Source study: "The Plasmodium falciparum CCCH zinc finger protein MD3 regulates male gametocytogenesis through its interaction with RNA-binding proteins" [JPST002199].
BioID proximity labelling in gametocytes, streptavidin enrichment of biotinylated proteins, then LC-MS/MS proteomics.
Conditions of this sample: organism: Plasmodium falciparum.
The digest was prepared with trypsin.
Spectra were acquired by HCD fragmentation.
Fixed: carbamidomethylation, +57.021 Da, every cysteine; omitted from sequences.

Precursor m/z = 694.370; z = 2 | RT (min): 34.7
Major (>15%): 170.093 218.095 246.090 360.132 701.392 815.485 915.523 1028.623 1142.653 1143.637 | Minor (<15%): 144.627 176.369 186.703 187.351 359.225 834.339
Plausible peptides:
* NMNITIPITTNR | 90%
Modified residues: none; Formula: C58H102N18O19S; Monoisotopic mass: 1386.7289 Da; Matched intensity: 66%; Bond coverage: 4 of 11; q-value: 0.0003; Observed mass: 1386.725 Da; Order taken from the database: N1-M2, T5-I6, P7-R12
What each peak is:
y6 701.392
y8 915.523
y10 1142.653
b2 246.090
b3 360.132
a2 218.095